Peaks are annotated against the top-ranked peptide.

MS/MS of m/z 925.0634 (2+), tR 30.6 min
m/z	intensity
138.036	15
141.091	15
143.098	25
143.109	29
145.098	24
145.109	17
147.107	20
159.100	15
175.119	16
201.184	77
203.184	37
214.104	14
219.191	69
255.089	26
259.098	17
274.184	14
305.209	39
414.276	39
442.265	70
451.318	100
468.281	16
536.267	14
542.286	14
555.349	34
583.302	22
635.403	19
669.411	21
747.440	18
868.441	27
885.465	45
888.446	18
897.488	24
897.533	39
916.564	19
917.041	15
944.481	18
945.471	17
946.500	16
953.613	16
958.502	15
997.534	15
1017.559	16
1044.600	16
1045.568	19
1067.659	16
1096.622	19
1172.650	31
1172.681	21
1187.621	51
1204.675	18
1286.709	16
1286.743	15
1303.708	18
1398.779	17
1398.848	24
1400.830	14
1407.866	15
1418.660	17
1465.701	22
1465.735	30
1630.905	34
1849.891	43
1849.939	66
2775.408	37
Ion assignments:
  414.276 a1
  442.265 b1
  451.318 y1
  555.349 b2
  669.411 b3
  916.564 parent-NH3²⁺
  1067.659 y6
  1172.650 b7
  1398.779 b9
  1407.866 y9
Sequence: [+304.2054]-HLNLDFQLIK[+304.2054] 99%
Calculated mass: 1848.1083 Da; Error: +2.1 ppm; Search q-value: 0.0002; Precursor neutral mass: 1848.112 Da

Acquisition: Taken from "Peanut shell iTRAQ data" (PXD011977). The sample was taken from Arachis hypogaea. The sample: run type: fraction series; material: shell; extract: high-pH reversed-phase peptide fraction; itraq channels: mixed treatment conditions. The protein sample was treated with trypsin for digestion. Measurements were performed with TripleTOF 5600 as the instrument.